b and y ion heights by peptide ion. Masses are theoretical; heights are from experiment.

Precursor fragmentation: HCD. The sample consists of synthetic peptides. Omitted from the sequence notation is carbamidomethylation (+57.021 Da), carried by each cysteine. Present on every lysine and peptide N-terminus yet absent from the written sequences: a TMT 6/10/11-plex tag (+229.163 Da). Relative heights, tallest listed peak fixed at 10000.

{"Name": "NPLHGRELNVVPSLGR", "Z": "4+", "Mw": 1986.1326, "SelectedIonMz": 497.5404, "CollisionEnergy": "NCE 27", "data": [[175.1190,400,"y1"],[232.1404,100,"y2"],[265.1583,1300,"y5²⁺"],[344.2131,1200,"b1"],[345.2245,400,"y3"],[346.2081,100,"b4²⁺"],[382.8909,200,"b8³⁺"],[420.9052,2400,"b9³⁺"],[421.2481,1700,"y8²⁺"],[432.2565,1000,"y4"],[441.2659,100,"b2"],[453.9280,700,"b10³⁺"],[517.2906,200,"b7²⁺"],[529.3093,9302,"y5"],[554.3500,400,"b3"],[573.8327,400,"b8²⁺"],[628.3777,300,"y6"],[630.8541,10000,"b9²⁺"],[648.8727,300,"y12²⁺"],[680.3884,4800,"b10²⁺"],[717.4022,700,"y13²⁺"],[729.9225,600,"b11²⁺"]]}

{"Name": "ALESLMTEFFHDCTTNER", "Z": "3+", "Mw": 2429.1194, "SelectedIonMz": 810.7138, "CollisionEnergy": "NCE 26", "data": [[175.1190,2300,"y1"],[418.2045,600,"y3"],[516.7118,10000,"y8²⁺"],[519.2521,1100,"y4"],[543.3340,1100,"b3"],[590.2460,5200,"y9²⁺"],[620.2998,1400,"y5"],[630.3660,1899,"b4"],[663.7802,5898,"y10²⁺"],[743.4501,5098,"b5"],[768.3919,3799,"b11²⁺"],[778.8254,1700,"y12²⁺"],[780.3305,5298,"y6"],[825.9054,6401,"b12²⁺"],[874.4905,2900,"b6"],[895.3574,7202,"y7"],[905.9207,1200,"b13²⁺"],[975.5382,800,"b7"],[1032.4164,6099,"y8"],[1104.5808,4199,"b8"],[1128.5111,1500,"b17²⁺"],[1179.4847,3000,"y9"],[1251.6493,2300,"b9"],[1326.5531,1000,"y10"],[1398.7177,2100,"b10"]]}

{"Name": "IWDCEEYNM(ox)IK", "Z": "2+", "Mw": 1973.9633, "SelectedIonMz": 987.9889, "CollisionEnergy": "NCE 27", "data": [[343.2543,8198,"b1"],[376.2757,6699,"y1"],[489.3598,1899,"y2"],[529.3336,2500,"b2"],[636.3952,700,"y3"],[644.3605,10000,"b3"],[750.4381,900,"y4"],[804.3912,500,"b4"],[913.5015,1600,"y5"],[933.4338,1500,"b5"],[1042.5441,700,"y6"],[1062.4763,1700,"b6"],[1171.5867,300,"y7"],[1225.5397,700,"b7"],[1331.6173,2100,"y8"],[1339.5826,600,"b8"],[1486.6180,400,"b9"],[1599.7020,400,"b10"],[1632.7235,600,"y10"]]}

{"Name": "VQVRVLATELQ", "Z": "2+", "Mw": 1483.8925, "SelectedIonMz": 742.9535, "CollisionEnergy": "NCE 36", "data": [[147.0764,800,"y1"],[260.1605,500,"y2"],[329.2386,1200,"b1"],[406.2712,200,"b5²⁺"],[457.2972,800,"b2"],[462.8132,500,"b6²⁺"],[498.3318,800,"b7²⁺"],[548.8557,800,"b8²⁺"],[556.3656,400,"b3"],[613.3770,10000,"b9²⁺"],[669.9189,4600,"b10²⁺"],[924.6192,100,"b6"],[929.5414,300,"y8"],[995.6563,200,"b7"],[1028.6099,300,"y9"],[1096.7040,300,"b8"],[1156.6685,800,"y10"],[1225.7466,1400,"b9"],[1338.8307,200,"b10"]]}

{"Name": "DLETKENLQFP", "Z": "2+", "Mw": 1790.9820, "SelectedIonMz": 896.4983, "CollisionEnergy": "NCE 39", "data": [[116.0706,2200,"y1"],[263.1390,1100,"y2"],[345.1971,5698,"b1"],[458.2812,1700,"b2"],[523.3184,1200,"b5²⁺"],[587.3238,2800,"b3"],[587.8396,2600,"b6²⁺"],[644.8611,10000,"b7²⁺"],[688.3715,1100,"b4"],[701.4031,4199,"b8²⁺"],[765.4324,6001,"b9²⁺"],[838.9666,500,"b10²⁺"],[1045.6294,300,"b5"],[1104.6251,200,"y7"],[1174.6720,300,"b6"],[1288.7148,700,"b7"]]}

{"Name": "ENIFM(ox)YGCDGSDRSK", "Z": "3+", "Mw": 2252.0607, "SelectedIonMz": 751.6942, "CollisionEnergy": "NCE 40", "data": [[310.2081,3999,"y3²⁺"],[359.2128,4399,"b1"],[367.7216,700,"y4²⁺"],[376.2757,3101,"y1"],[411.2375,200,"y5²⁺"],[439.7483,10000,"y6²⁺"],[463.3078,3401,"y2"],[473.2557,7300,"b2"],[497.2618,800,"y7²⁺"],[577.2771,200,"y8²⁺"],[586.3398,6802,"b3"],[605.7878,600,"y9²⁺"],[619.4089,1400,"y3"],[687.3195,1100,"y10²⁺"],[733.4082,4800,"b4"],[821.4678,200,"y5"],[878.4893,2400,"y6"],[880.4436,500,"b5"],[993.5162,500,"y7"],[1153.5469,300,"y8"],[1210.5684,1100,"y9"],[1373.6317,800,"y10"],[1375.5859,200,"b9"],[1877.7996,300,"b14"]]}

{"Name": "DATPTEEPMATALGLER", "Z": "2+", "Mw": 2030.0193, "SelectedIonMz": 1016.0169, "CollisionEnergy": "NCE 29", "data": [[345.1971,1666,"b1"],[416.2343,1666,"b2"],[517.2819,10000,"b3"],[844.4250,1666,"b6"],[973.4676,3333,"b7"],[1058.5663,5000,"y10"],[1514.7520,5000,"y14"]]}